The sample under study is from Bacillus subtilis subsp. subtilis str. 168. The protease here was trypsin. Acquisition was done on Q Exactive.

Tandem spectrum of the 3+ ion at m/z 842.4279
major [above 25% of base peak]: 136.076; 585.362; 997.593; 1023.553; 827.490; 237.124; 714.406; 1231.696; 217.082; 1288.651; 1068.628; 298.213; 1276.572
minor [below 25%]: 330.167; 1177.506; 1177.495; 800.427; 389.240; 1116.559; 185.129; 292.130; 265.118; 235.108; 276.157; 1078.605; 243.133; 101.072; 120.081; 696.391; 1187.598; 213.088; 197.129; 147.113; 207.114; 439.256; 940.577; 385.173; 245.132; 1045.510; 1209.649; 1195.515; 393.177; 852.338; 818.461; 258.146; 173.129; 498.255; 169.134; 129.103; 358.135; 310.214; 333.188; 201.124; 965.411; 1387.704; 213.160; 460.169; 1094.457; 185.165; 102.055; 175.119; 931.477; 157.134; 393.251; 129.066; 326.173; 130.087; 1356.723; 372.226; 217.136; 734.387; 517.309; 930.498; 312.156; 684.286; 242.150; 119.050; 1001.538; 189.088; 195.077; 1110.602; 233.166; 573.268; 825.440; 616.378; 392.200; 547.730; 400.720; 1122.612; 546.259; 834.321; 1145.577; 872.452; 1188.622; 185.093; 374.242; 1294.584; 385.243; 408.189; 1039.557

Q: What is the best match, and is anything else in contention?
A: TYQTDDQLETVYAGLLEPVIEK
Posterior probability: 99%
Could also be: nothing close

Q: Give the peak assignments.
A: 136.076 Imm-Y | 585.362 y5 | 997.593 y9 | 827.490 y7 | 237.124 a2 | 714.406 y6 | 1231.696 y11 | 217.082 internal TD | 1068.628 y10 | 1276.572 b11-H2O | 330.167 internal ETV | 1177.506 b10-H2O | 389.240 y3 | 292.130 internal YQ | 265.118 b2 | 235.108 internal YA | 276.157 y2 | 243.133 internal LE | 101.072 Imm-Q | 696.391 y6-H2O | 197.129 internal PV | 147.113 y1 | 207.114 internal YA-CO | 439.256 internal LEPV | 940.577 y8 | 1195.515 b10 | 393.177 b3 | 852.338 b7 | 258.146 y2-H2O | 173.129 internal TV-CO | 169.134 internal PV-CO | 129.103 y1-H2O | 310.214 internal PVI | 201.124 internal TV | 213.160 internal VI | 460.169 internal QTDD | 1094.457 b9 | 185.165 internal VI-CO | 102.055 Imm-E | 129.066 internal AG | 326.173 internal EPV | 130.087 y1-NH3 | 312.156 internal ETV-H2O | 242.150 internal QL | 189.088 internal TD-CO | 834.321 b7-H2O | 1294.584 b11

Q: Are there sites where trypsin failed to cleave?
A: It has none.

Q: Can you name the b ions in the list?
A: b2, b3, b7, b9, b10 and b11.